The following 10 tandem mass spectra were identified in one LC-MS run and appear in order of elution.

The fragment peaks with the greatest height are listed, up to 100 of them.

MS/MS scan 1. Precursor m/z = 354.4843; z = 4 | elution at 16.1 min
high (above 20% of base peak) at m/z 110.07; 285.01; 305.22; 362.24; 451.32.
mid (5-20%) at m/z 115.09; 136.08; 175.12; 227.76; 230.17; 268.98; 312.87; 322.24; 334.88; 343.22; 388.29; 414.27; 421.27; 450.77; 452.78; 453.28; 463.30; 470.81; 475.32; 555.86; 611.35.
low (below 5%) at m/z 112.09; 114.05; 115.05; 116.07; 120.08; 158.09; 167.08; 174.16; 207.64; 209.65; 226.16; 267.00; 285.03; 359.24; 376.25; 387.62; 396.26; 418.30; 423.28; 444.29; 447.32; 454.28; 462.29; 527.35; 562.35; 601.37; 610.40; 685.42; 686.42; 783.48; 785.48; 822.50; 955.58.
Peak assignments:
mz,ion
451.32,y1+
226.16,y1++
343.22,y3++
421.27,y4++
470.81,y5++
527.35,y6++
362.24,b1+
475.32,b2+
414.27,b5++
462.29,y5-NH3++
447.32,a2+
110.07,Imm-H
112.09,Imm-R-NH3
305.22,intact tag
Ranked matches:
1. (+304.21)-GLVRPHK(+304.21), almost certain
Backbone bonds with an ion: 6 of 6 | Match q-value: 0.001 | Organism: Homo sapiens

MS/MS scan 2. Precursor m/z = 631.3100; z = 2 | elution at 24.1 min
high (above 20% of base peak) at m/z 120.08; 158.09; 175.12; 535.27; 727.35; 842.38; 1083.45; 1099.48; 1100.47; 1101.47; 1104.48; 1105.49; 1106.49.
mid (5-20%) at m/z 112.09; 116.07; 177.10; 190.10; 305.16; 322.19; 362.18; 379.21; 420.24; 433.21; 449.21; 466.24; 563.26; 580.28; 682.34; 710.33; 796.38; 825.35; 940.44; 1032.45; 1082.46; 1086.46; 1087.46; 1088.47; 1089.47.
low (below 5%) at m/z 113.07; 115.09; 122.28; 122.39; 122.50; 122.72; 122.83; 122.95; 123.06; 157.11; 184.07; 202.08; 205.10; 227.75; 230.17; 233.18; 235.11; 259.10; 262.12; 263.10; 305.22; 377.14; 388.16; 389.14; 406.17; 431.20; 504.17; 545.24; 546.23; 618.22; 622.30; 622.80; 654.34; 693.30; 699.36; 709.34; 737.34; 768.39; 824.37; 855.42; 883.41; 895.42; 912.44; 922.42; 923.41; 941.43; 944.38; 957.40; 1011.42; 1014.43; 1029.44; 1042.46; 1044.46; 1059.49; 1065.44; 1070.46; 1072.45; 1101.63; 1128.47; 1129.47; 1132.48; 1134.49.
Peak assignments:
mz,ion
175.12,y1+
322.19,y2+
379.21,y3+
466.24,y4+
580.28,y5+
727.35,y6+
842.38,y7+
420.24,b1+
535.27,b2+
682.34,b3+
796.38,b4+
883.41,b5+
157.11,y1-H2O+
158.09,y1-NH3+
305.16,y2-NH3+
362.18,y3-NH3+
449.21,y4-NH3+
563.26,y5-NH3+
709.34,y6-H2O+
710.33,y6-NH3+
824.37,y7-H2O+
825.35,y7-NH3+
922.42,b6-H2O+
923.41,b6-NH3+
654.34,a3+
768.39,a4+
622.30,parent-H2O++
622.80,parent-NH3++
177.10,int(GF-CO)
184.07,int(NS-H2O)
202.08,int(NS)
205.10,int(GF)
235.11,int(DF-CO)
259.10,int(NSG)
262.12,int(FN)
263.10,int(DF)
377.14,int(DFN)
406.17,int(FNSG)
112.09,Imm-R-NH3
120.08,Imm-F
305.22,intact tag
Ranked matches:
1. (+304.21)-DDFNSGFR, almost certain
Backbone bonds with an ion: 7 of 7 | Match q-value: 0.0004 | Organism: Homo sapiens

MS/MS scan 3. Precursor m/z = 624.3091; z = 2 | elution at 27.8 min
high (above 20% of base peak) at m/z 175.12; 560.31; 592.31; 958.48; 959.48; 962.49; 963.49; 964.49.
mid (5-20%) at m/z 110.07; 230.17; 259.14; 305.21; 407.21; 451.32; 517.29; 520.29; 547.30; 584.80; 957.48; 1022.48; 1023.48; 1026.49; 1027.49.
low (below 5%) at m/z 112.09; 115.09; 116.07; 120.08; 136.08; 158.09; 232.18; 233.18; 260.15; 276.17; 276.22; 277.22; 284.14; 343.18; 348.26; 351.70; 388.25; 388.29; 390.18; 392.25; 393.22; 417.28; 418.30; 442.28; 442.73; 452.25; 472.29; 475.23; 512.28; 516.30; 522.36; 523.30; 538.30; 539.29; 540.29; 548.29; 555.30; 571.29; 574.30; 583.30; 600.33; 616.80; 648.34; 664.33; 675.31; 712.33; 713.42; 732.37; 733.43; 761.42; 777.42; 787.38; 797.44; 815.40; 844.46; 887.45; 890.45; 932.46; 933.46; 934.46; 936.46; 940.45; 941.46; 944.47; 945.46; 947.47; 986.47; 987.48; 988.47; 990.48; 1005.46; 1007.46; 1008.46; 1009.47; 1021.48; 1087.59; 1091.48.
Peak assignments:
mz,ion
175.12,y1+
276.17,y2+
407.21,y3+
520.29,y4+
452.25,b1+
158.09,y1-NH3+
259.14,y2-NH3+
390.18,y3-NH3+
732.37,y6-CH4SO+
664.33,b3-CH4SO+
777.42,b4-CH4SO+
571.29,a2+
592.31,parent-CH4SO++
112.09,Imm-R-NH3
305.21,intact tag
Ranked matches:
1. (+304.21)-M(+15.99)M(+15.99)EIMTR, highly likely
Backbone bonds with an ion: 5 of 6 | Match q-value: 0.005 | Organism: Homo sapiens

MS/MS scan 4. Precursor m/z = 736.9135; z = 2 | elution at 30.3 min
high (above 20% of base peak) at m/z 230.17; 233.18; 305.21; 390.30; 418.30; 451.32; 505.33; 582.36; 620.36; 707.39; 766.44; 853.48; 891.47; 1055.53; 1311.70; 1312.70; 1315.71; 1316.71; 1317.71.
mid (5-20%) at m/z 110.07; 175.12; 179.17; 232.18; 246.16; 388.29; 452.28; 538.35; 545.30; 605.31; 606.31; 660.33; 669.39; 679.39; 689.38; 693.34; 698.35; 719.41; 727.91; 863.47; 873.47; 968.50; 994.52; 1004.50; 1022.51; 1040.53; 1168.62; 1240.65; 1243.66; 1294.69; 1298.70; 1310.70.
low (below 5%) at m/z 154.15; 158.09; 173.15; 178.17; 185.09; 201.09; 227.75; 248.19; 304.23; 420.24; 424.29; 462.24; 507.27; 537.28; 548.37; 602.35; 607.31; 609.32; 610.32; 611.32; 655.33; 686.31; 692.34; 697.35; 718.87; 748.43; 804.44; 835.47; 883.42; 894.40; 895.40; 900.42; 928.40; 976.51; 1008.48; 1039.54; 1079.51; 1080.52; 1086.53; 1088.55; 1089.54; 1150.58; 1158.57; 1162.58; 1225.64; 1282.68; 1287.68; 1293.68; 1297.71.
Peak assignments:
mz,ion
451.32,y1+
582.36,y2+
669.39,y3+
766.44,y4+
853.48,y5+
968.50,y6+
1055.53,y7+
418.30,b1+
505.33,b2+
620.36,b3+
707.39,b4+
804.44,b5+
891.47,b6+
1022.51,b7+
748.43,y4-H2O+
835.47,y5-H2O+
602.35,b3-H2O+
689.38,b4-H2O+
873.47,b6-H2O+
1004.50,b7-H2O+
390.30,a1+
679.39,a4+
863.47,a6+
994.52,a7+
727.91,parent-H2O++
185.09,int(SP)
305.21,intact tag
Ranked matches:
1. (+304.21)-LSDSPSMK(+304.21), highly likely
Backbone bonds with an ion: 7 of 7 | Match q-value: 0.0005 | Organism: Homo sapiens

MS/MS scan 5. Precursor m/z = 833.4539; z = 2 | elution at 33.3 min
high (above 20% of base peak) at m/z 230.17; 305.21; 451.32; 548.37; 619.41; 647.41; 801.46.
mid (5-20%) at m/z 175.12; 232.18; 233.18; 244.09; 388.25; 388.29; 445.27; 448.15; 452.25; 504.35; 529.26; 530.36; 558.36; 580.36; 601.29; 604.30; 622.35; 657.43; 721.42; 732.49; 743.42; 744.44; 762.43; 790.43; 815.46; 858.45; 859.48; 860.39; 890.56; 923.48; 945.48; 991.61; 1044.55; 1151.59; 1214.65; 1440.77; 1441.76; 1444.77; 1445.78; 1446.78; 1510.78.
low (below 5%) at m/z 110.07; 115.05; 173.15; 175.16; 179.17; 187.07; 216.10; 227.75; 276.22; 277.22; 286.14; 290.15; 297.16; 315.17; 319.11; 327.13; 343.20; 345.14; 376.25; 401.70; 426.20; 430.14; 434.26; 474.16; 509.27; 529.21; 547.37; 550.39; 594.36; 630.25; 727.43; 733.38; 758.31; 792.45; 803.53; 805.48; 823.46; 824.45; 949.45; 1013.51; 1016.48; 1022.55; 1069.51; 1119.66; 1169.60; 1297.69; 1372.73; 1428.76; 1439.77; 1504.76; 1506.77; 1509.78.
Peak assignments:
mz,ion
451.32,y1+
580.36,y2+
743.42,y3+
858.45,y4+
945.48,y5+
1044.55,y6+
1214.65,y8+
452.25,b1+
509.27,b2+
622.35,b3+
721.42,b4+
923.48,b6+
445.27,b2-CH4SO+
558.36,b3-CH4SO+
657.43,b4-CH4SO+
859.48,b6-CH4SO+
1022.55,b7-CH4SO+
1151.59,b8-CH4SO+
594.36,a3+
801.46,parent-CH4SO++
824.45,parent-H2O++
305.21,intact tag
Ranked matches:
1. (+304.21)-M(+15.99)GIVSDYEK(+304.21), almost certain
Backbone bonds with an ion: 8 of 8 | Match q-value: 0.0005 | Organism: Homo sapiens

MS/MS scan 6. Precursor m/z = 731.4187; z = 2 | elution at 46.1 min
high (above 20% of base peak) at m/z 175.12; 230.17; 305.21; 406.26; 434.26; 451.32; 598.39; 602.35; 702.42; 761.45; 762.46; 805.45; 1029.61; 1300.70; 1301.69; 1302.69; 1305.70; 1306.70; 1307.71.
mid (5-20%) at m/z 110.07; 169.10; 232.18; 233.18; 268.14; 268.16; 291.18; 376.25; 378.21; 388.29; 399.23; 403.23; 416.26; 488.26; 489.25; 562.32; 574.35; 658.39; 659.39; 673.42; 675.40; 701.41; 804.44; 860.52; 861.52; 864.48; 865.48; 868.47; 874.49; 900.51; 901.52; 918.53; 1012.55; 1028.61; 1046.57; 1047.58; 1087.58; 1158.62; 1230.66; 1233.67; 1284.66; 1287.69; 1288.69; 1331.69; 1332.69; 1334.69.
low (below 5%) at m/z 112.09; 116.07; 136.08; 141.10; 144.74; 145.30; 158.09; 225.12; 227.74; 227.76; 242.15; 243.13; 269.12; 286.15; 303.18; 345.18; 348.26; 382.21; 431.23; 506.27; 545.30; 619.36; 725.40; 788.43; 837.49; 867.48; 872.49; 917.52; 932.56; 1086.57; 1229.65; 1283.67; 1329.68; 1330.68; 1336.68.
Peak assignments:
mz,ion
175.12,y1+
303.18,y2+
416.26,y3+
545.30,y4+
658.39,y5+
900.51,y7+
1086.57,y9+
376.25,b1+
562.32,b3+
675.40,b4+
804.44,b5+
917.52,b6+
1046.57,b7+
1287.69,b9+
158.09,y1-NH3+
286.15,y2-NH3+
399.23,y3-NH3+
506.27,y8-H2O++
348.26,a1+
112.09,Imm-R-NH3
305.21,intact tag
Ranked matches:
1. (+304.21)-AGEIELELQR, highly likely
Backbone bonds with an ion: 8 of 9 | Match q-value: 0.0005 | Organism: Homo sapiens

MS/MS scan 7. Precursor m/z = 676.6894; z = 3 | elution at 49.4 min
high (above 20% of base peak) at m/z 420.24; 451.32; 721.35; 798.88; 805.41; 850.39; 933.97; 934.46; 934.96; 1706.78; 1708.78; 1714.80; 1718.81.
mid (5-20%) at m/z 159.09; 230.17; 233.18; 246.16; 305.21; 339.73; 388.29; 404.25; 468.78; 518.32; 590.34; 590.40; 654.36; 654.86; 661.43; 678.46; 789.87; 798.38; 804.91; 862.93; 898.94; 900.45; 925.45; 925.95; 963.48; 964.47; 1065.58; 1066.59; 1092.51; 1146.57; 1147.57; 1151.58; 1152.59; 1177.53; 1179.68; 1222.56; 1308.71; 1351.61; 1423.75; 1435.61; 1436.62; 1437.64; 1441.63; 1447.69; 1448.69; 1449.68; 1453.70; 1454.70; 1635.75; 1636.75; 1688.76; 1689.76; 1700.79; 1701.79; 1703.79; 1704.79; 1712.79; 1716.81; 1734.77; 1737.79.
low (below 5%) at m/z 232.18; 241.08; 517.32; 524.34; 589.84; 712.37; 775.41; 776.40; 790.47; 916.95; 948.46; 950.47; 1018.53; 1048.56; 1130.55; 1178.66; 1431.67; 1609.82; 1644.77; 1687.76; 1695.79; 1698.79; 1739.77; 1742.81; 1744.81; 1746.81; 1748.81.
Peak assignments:
mz,ion
451.32,y1+
678.46,y3+
339.73,y3++
404.25,y4++
468.78,y5++
1065.58,y6+
1178.66,y7+
589.84,y7++
654.36,y8++
804.91,y10++
420.24,b1+
721.35,b3+
850.39,b4+
963.48,b5+
1092.51,b6+
590.40,y2-NH3+
661.43,y3-NH3+
790.47,y4-NH3+
1048.56,y6-NH3+
159.09,Imm-W
305.21,intact tag
1066.59,y6+ iso1
Ranked matches:
1. (+304.21)-DWDELEEEARK(+304.21), almost certain
Backbone bonds with an ion: 8 of 10 | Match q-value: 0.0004 | Organism: Homo sapiens

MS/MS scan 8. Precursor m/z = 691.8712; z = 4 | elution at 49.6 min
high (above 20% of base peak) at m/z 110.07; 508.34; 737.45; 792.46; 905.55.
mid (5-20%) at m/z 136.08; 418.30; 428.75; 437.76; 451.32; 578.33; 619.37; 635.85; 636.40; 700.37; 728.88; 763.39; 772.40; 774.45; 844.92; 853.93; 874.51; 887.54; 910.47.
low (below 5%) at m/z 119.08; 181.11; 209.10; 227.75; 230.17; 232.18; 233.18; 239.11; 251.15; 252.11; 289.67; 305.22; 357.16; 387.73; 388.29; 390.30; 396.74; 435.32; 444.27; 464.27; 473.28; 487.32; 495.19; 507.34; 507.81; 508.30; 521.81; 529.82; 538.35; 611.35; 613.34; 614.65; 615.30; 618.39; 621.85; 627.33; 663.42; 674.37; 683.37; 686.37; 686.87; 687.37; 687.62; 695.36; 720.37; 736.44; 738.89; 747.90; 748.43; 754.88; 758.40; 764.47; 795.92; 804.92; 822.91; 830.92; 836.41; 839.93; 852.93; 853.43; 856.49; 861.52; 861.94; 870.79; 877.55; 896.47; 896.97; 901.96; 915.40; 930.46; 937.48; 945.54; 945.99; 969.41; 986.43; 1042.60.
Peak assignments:
mz,ion
451.32,y1+
508.34,y2+
636.40,y3+
737.45,y4+
874.51,y5+
437.76,y5++
945.54,y6+
473.28,y6++
529.82,y7++
611.35,y8++
683.37,y10++
747.90,y11++
804.92,y12++
861.94,y13++
418.30,b1+
578.33,b2+
792.46,b4+
905.55,b5+
1042.60,b6+
521.81,b6++
635.85,b8++
700.37,b9++
728.88,b10++
772.40,b11++
853.93,b12++
910.47,b13++
945.99,b14++
618.39,y3-H2O+
619.37,y3-NH3+
856.49,y5-H2O+
428.75,y5-H2O++
464.27,y6-H2O++
674.37,y10-H2O++
738.89,y11-H2O++
795.92,y12-H2O++
852.93,y13-H2O++
853.43,y13-NH3++
774.45,b4-H2O+
627.33,b8-NH3++
720.37,b10-NH3++
763.39,b11-H2O++
844.92,b12-H2O++
901.96,b13-NH3++
937.48,b14-NH3++
390.30,a1+
663.42,a3+
764.47,a4+
877.55,a5+
687.37,parent-H2O++++
687.62,parent-NH3++++
181.11,int(AH-CO)
209.10,int(AH)
239.11,int(HT)
251.15,int(LH)
252.11,int(HN)
495.19,int(HNNE)
110.07,Imm-H
136.08,Imm-Y
305.22,intact tag
Ranked matches:
1. (+304.21)-LC(+57.02)LTLHNNEGSYLAHTQGK(+304.21), almost certain
Backbone bonds with an ion: 17 of 18 | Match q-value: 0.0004 | Organism: Homo sapiens

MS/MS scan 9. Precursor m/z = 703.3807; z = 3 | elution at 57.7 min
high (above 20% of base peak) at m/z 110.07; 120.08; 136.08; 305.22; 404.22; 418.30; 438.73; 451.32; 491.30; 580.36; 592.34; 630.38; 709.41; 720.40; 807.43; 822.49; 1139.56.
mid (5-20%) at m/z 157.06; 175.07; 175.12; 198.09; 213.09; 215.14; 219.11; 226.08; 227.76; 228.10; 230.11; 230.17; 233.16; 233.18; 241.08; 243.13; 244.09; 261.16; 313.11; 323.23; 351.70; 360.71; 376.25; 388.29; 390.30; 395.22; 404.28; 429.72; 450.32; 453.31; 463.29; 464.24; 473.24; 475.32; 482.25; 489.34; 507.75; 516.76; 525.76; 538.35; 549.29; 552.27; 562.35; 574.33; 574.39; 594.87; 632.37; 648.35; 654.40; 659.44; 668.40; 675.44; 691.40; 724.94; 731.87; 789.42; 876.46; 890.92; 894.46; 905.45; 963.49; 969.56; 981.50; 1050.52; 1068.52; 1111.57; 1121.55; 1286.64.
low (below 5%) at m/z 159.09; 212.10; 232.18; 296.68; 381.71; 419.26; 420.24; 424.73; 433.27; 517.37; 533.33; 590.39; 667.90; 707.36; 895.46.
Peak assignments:
mz,ion
451.32,y1+
580.36,y2+
709.41,y3+
822.49,y4+
969.56,y5+
491.30,b1+
592.34,b2+
720.40,b3+
807.43,b4+
894.46,b5+
981.50,b6+
1068.52,b7+
1139.56,b8+
1286.64,b9+
562.35,y2-H2O+
691.40,y3-H2O+
574.33,b2-H2O+
789.42,b4-H2O+
876.46,b5-H2O+
963.49,b6-H2O+
1050.52,b7-H2O+
1121.55,b8-H2O+
463.29,a1+
1111.57,a8+
157.06,int(SS-H2O)
175.07,int(SS)
212.10,int(TQ-H2O)
215.14,int(LE-CO)
219.11,int(AF)
230.11,int(TQ)
233.16,int(FL-CO)
243.13,int(LE)
261.16,int(FL)
120.08,Imm-F
159.09,Imm-W
305.22,intact tag
Ranked matches:
1. (+304.21)-WTQSSSSAFLEEK(+304.21), almost certain
Backbone bonds with an ion: 12 of 12 | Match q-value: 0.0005 | Organism: Homo sapiens

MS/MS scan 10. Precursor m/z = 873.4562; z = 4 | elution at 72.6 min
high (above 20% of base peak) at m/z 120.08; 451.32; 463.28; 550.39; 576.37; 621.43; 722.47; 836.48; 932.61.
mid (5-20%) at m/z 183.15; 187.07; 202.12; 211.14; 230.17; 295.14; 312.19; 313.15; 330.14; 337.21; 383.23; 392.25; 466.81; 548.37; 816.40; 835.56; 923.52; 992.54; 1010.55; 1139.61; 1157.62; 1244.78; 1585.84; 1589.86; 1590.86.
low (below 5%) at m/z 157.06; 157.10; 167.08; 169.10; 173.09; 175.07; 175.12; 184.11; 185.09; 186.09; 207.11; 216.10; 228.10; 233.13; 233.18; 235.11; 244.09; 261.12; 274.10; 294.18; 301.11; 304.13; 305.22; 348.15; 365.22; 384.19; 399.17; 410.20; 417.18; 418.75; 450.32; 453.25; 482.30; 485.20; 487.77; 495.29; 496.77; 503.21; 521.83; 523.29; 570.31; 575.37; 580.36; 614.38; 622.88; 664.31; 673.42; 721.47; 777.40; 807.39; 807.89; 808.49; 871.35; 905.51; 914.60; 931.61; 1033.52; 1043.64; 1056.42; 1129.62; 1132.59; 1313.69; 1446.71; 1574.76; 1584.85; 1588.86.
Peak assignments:
mz,ion
451.32,y1+
550.39,y2+
621.43,y3+
722.47,y4+
835.56,y5+
932.61,y6+
466.81,y6++
622.88,y9++
392.25,b1+
463.28,b2+
576.37,b3+
673.42,b4+
836.48,b5+
923.52,b6+
1010.55,b7+
1157.62,b8+
1446.71,b11+
1574.76,b12+
914.60,y6-H2O+
1043.64,y7-NH3+
521.83,y7-H2O++
905.51,b6-H2O+
992.54,b7-H2O+
1139.61,b8-H2O+
548.37,a3+
808.49,a5+
1129.62,a8+
157.06,int(SS-H2O)
157.10,int(PS-CO)
167.08,int(PS-H2O)
169.10,int(AP)
173.09,int(TA)
175.07,int(SS)
183.15,int(LP-CO)
185.09,int(PS)
186.09,int(QG)
187.07,int(GE)
207.11,int(SF-CO)
211.14,int(LP)
216.10,int(SQ)
233.13,int(PY-CO)
235.11,int(SF)
244.09,int(DQ)
261.12,int(PY)
274.10,int(GES)
294.18,int(PIT-H2O)
295.14,int(PSQ-H2O)
301.11,int(DQG)
312.19,int(PIT)
313.15,int(PSQ)
330.14,int(PYS-H2O)
348.15,int(PYS)
383.23,int(PITA)
384.19,int(APSQ)
410.20,int(PSQP)
482.30,int(PITAV)
523.29,int(PSQPI)
120.08,Imm-F
305.22,intact tag
Ranked matches:
1. (+304.21)-SALPYSSFSSDQGLGESSAAPSQPITAVK(+304.21), highly likely
Backbone bonds with an ion: 17 of 28 | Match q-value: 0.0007 | Organism: Homo sapiens

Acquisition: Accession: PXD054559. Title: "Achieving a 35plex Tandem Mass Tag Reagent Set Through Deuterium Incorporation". Sample species: Homo sapiens. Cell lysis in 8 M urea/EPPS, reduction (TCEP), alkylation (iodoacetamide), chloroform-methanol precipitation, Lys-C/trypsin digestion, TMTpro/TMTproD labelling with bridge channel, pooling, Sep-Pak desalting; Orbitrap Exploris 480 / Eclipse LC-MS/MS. The sample: material: cells. The digest was prepared with trypsin. For these spectra the fragmentation method was HCD.